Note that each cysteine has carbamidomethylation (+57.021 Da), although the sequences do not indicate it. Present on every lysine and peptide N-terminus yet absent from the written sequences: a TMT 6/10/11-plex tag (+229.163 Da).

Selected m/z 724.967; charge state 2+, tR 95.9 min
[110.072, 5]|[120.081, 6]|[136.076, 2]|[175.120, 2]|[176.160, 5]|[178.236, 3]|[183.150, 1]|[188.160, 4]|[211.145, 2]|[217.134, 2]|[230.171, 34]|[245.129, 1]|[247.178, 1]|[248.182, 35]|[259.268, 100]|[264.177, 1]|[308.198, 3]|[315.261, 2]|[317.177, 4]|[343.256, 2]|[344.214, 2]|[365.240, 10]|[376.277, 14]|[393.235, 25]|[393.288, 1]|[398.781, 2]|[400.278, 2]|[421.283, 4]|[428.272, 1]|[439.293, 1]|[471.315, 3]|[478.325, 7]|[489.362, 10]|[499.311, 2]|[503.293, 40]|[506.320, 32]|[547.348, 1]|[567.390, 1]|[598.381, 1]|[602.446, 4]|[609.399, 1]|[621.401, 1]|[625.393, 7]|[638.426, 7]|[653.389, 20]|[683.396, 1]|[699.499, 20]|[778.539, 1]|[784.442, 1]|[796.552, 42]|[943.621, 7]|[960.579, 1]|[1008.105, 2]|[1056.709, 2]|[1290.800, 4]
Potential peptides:
1. YLFPPLLK [confident]
Chemical formula: C68[13C]8H119N11[15N]2O14 | Calculated monoisotopic mass: 1447.9209 Da | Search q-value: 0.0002 | Source protein: Uncharacterized HTH-type transcriptional regulator YcgK (ycgK, P94387) | Position in protein: 104-111
Peak annotations:
| m/z | ion |
|---|---|
| 376.277 | y1+ |
| 489.362 | y2+ |
| 602.446 | y3+ |
| 699.499 | y4+ |
| 796.552 | y5+ |
| 398.781 | y5++ |
| 943.621 | y6+ |
| 1056.709 | y7+ |
| 393.235 | b1+ |
| 506.320 | b2+ |
| 653.389 | b3+ |
| 960.579 | b6+ |
| 365.240 | a1+ |
| 478.325 | a2+ |
| 625.393 | a3+ |
| 183.150 | int PL-CO |
| 211.145 | int PL |
| 217.134 | int FP-CO |
| 245.129 | int FP |
| 308.198 | int PPL |
| 421.283 | int PPLL |
| 120.081 | immonium F |
| 136.076 | immonium Y |
| 230.171 | intact tag |

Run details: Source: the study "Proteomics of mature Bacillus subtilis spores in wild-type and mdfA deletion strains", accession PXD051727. The sample comes from Bacillus subtilis PY79. Sample details: strain: PY79; material: mature spores; extract: high pH reversed-phase peptide fraction; fraction: 8. Digestion of the proteins employed trypsin. Recorded on Orbitrap Fusion.